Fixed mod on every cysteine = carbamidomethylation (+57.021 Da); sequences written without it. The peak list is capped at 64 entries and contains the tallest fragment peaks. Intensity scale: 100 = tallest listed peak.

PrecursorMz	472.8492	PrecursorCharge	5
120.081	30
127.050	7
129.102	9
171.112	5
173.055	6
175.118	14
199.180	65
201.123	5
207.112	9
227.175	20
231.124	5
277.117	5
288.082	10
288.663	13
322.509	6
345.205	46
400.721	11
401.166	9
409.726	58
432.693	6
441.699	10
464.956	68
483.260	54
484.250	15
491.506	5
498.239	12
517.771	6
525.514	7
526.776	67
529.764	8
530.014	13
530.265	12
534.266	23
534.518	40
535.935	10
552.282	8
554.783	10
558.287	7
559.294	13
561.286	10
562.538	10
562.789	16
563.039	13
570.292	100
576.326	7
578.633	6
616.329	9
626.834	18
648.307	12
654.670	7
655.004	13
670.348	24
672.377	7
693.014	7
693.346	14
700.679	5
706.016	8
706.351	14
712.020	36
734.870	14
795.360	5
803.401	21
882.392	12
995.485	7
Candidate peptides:
1) LLGDDLKHESLSSFELSASRR 0.99
PTMs: none; Formula: C101H166N30O35; Theoretical neutral mass: 2359.2132 Da; Error: -1.5 ppm; Matched intensity: 67%; Bond coverage: 16 of 20; From protein: MORC family CW-type zinc finger protein 1 (MORC1, Q86VD1); Residues: 599-619; Organism: Homo sapiens; Measured neutral mass: 2359.210 Da; Residues the ladder does not order: S17-R20
Fragment ions:
- y1, 175.118
- y5²⁺, 288.663
- y6²⁺, 345.205
- y7²⁺, 409.726
- y8²⁺, 483.260
- y8³⁺, 322.509
- y9²⁺, 526.776
- y10²⁺, 570.292
- y11²⁺, 626.834
- y12²⁺, 670.348
- y13²⁺, 734.870
- y14²⁺, 803.401
- y14³⁺, 535.935
- y15³⁺, 578.633
- y16³⁺, 616.329
- y17³⁺, 654.670
- y18³⁺, 693.014
- y19³⁺, 712.020
- b2, 227.175
- b10²⁺, 554.783
- y5-NH3, 559.294
- y6-NH3, 672.377
- y7-H2O²⁺, 400.721
- y9-H2O²⁺, 517.771
- y10-H2O²⁺, 561.286
- a2, 199.180
- int(LG), 171.112
- int(GD), 173.055
- int(SL), 201.123
- int(FE), 277.117
- int(GDD), 288.082
- int(LGDD), 401.166
- immonium F, 120.081
- y17³⁺+i, 655.004
- y18³⁺+i, 693.346

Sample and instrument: Organism of origin: Homo sapiens. Proteins were subjected to digestion with trypsin. Fragmentation = HCD.